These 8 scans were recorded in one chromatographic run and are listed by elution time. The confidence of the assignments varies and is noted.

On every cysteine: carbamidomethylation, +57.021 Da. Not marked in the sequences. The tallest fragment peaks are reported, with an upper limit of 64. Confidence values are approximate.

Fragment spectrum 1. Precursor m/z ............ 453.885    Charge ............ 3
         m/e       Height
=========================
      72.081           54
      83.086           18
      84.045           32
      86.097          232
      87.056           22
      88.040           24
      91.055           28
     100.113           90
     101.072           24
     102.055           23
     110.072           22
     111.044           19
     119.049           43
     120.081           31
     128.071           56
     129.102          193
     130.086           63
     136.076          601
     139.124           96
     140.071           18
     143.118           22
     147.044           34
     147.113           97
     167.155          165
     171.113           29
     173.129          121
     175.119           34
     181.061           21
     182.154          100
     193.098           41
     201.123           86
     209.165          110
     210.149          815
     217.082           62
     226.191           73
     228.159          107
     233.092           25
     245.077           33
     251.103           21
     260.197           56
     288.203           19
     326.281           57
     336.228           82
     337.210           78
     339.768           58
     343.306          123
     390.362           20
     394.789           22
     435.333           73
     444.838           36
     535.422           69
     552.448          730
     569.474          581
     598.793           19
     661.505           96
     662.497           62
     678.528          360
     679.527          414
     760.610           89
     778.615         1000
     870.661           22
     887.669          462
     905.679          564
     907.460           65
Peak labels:
- y1, 147.113
- y2, 260.197
- y10^2, 598.793
- y1-H2O, 129.102
- y1-NH3, 130.086
- a2, 251.103
- Imm-E-H2O, 84.045
- Imm-L/I, 86.097
- Imm-N, 87.056
- Imm-D, 88.040
- Imm-E, 102.055
- Imm-Y, 136.076
Putative IDs:
#1 YDENTGKYEIK [0.90]
Mods: none | Neutral mass: 1358.633 Da | Order taken from the database: D2-E9

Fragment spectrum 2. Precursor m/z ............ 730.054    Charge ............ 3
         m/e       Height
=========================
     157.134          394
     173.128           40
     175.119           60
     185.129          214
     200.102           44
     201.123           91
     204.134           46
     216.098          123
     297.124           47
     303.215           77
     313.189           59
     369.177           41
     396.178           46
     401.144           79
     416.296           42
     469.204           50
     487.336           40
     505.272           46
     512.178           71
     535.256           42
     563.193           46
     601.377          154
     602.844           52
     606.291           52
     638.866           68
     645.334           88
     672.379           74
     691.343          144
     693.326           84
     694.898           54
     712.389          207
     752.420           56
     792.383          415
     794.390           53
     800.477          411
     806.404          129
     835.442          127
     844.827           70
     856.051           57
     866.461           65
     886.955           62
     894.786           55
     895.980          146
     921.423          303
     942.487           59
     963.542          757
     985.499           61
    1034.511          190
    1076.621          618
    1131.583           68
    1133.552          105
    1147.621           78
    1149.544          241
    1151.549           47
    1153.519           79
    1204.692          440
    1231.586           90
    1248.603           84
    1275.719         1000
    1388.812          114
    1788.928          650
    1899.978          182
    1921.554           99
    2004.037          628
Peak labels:
- y2, 303.215
- y3, 416.296
- y4, 487.336
- y5, 601.377
- y7, 800.477
- y8, 963.542
- y9, 1076.621
- y10, 1204.692
- y10^2, 602.844
- y11, 1275.719
- y12, 1388.812
- y12^2, 694.898
- y13^2, 752.420
- y15^2, 866.461
- y16, 1788.928
- y18, 2004.037
- b2, 185.129
- y17-NH3, 1899.978
- a2, 157.134
- int. LS-CO, 173.128
- int. AQ, 200.102
- int. LS, 201.123
- int. SQ, 216.098
- int. IAQ, 313.189
- int. GNND, 401.144
Putative IDs:
#1 ALSQGNNDIAQLYAQNAIRK [0.99]
Mods: none | Neutral mass: 2187.140 Da | Order taken from the database: A1-L2, S3-Q4, A14-Q15, R19-K20

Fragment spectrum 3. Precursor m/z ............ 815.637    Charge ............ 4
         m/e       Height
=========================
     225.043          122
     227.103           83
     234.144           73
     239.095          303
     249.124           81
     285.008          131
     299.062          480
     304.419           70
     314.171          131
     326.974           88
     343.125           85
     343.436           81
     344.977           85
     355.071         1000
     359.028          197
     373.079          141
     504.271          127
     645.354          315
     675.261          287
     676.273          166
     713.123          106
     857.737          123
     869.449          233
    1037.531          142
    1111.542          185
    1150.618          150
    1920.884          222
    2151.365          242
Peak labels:
- y2, 234.144
- y6, 645.354
- y9, 1037.531
- y10, 1150.618
- y16^2, 869.449
- b2, 249.124
- y6-H2O^2, 314.171
- int. PEDAFD, 675.261
Putative IDs:
#1 FTPEDAFDVQENEAEGTTKITYQPGKESK [0.60]
Neutral mass: 3258.519 Da

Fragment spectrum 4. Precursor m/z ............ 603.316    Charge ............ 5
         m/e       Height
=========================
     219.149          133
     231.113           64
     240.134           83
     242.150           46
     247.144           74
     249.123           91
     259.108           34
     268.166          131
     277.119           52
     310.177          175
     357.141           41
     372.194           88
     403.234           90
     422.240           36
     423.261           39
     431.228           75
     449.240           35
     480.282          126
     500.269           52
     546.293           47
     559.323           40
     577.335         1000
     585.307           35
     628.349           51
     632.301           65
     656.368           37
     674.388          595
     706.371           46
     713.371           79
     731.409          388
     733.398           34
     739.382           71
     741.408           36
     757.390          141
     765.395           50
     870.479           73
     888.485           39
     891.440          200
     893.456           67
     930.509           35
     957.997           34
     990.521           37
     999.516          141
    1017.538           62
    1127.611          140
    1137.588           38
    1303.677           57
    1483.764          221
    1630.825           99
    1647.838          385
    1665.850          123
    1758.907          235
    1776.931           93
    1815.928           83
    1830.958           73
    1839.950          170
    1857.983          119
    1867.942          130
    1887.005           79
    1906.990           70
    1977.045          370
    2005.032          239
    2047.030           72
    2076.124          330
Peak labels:
- y2, 310.177
- y3, 423.261
- y4, 480.282
- y5, 577.335
- y6, 674.388
- y7, 731.409
- y8, 891.440
- y10, 1137.588
- y17, 1867.942
- b2, 277.119
- b7, 888.485
- b15, 1776.931
- y23-NH3^2, 1303.677
- b2-H2O, 259.108
- b3-H2O, 372.194
- b5-H2O, 628.349
- b6-H2O, 757.390
- b7-H2O, 870.479
- b8-H2O, 999.516
- b9-H2O, 1127.611
- b14-H2O, 1630.825
- b15-H2O, 1758.907
- b16-H2O, 1857.983
- b17-H2O, 2005.032
- a2, 249.123
- int. VF-CO, 219.149
- int. LQ, 242.150
- int. VF, 247.144
- int. PGL, 268.166
- int. PGSD, 357.141
- int. PGLY, 431.228
- int. KELE, 500.269
- int. PGSDFK, 632.301
Putative IDs:
#1 EFLQKELEKPGSDFKVFVCGPPGLYK [0.99]
Mods: only the fixed ones | Neutral mass: 3011.544 Da | Order taken from the database: E1-F2, L3-L7, E8-K9, P10-K15, F17-V18, Y25-K26

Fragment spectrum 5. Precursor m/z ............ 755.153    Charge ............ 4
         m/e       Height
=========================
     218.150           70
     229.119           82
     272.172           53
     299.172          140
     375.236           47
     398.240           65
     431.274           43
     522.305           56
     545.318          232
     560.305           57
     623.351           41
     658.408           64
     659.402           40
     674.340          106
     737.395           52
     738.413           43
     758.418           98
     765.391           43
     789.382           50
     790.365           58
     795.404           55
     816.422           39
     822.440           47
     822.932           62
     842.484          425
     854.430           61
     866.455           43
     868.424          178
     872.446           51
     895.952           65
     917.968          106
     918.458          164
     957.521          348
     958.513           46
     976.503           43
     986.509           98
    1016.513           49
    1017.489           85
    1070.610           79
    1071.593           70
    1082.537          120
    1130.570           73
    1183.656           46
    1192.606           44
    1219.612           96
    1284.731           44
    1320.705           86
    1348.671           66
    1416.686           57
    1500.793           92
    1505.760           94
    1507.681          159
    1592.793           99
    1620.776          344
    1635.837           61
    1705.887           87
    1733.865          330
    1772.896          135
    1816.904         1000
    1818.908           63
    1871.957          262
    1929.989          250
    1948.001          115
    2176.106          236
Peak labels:
- y4, 431.274
- y5, 545.318
- y6, 658.408
- y8, 842.484
- y9, 957.521
- y10, 1070.610
- y12, 1284.731
- b2, 229.119
- b8, 868.424
- b10, 1082.537
- b11, 1219.612
- b12^2, 674.340
- b13, 1507.681
- b14, 1620.776
- b15, 1733.865
- b16^2, 917.968
- b17, 1948.001
- b19, 2176.106
- b16-H2O, 1816.904
- b17-H2O, 1929.989
- a14, 1592.793
Putative IDs:
#1 DIAEARPDITHQCLLTLLDSPINKAGR [0.99]
Mods: only the fixed ones | Neutral mass: 3016.583 Da | Order taken from the database: D1-I2, A3-D8, I9-T10, S20-P21, K24-R27

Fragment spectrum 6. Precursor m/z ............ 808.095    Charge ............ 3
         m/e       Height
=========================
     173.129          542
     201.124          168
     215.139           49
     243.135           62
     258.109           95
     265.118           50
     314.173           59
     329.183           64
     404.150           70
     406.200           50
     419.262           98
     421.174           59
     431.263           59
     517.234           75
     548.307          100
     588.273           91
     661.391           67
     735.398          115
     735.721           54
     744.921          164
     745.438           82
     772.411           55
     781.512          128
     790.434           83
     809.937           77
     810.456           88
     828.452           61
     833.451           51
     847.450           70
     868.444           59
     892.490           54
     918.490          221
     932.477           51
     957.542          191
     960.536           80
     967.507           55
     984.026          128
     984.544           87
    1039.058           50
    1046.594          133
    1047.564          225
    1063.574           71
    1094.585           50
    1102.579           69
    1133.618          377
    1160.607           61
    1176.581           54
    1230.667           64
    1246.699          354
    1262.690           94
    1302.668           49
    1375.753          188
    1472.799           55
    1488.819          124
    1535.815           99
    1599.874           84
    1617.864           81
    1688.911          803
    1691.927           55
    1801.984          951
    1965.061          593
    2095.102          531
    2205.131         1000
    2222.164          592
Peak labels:
- y4, 419.262
- y5, 548.307
- y6, 661.391
- y7, 790.434
- y8, 918.490
- y9, 1046.594
- y10, 1133.618
- y11, 1246.699
- y12, 1375.753
- y13, 1488.819
- y13^2, 744.921
- y14, 1617.864
- y15, 1688.911
- y16, 1801.984
- y17, 1965.061
- y18^2, 1047.564
- y19, 2222.164
- b2, 201.124
- b3, 329.183
- b10, 1176.581
- y14-H2O, 1599.874
- y16-H2O^2, 892.490
- y19-NH3, 2205.131
- y19-H2O^2, 1102.579
- a2, 173.129
- int. EL-CO, 215.139
- int. EL, 243.135
- int. QE, 258.109
- int. LAE, 314.173
- int. EYL, 406.200
- int. QEY, 421.174
Putative IDs:
#1 SLQEYLAELELSKQELEGSKK [0.99]
Mods: none | Neutral mass: 2421.263 Da | Order taken from the database: S1-L2, G18-K21

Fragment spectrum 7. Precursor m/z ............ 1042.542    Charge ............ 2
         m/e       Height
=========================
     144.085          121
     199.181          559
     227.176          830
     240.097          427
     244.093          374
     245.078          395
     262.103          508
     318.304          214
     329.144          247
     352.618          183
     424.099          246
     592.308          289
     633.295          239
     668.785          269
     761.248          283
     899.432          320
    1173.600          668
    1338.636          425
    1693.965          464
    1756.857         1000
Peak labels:
- y2, 262.103
- y10, 1173.600
- y15, 1756.857
- b2, 227.176
- y2-H2O, 244.093
- y2-NH3, 245.078
- a2, 199.181
- int. AEQ, 329.144
Putative IDs:
#1 ILTPEEIDERLISIAEQD [0.90]
Mods: none | Neutral mass: 2083.069 Da | Order taken from the database: P4-D8, E9-E16, Q17-D18

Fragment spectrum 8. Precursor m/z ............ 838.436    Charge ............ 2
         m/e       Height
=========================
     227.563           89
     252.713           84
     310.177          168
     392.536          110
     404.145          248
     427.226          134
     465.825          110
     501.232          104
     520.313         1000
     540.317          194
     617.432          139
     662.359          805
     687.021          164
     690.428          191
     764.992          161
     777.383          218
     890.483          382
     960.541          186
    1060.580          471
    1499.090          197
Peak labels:
- y5, 662.359
- y6, 777.383
- y7, 890.483
- y9, 1060.580
- b3, 404.145
Putative IDs:
#1 [Gln->pyro-Glu]-QYEIVGIIDPINYR [0.90]
Mods: cyclisation to pyroglutamate on the N-terminus | Neutral mass: 1674.857 Da | Order taken from the database: Q1-E3, I4-V5, G6-I7, P10-R14

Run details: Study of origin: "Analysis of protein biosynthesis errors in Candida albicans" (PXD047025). Species of origin: Candida albicans. Conditions of this sample: strain: T0; genotype: wild type; material: cells; medium: YPD; time: exponential phase (OD 1.0-1.5). The peptides result from digestion with trypsin. Source instrument: Q Exactive.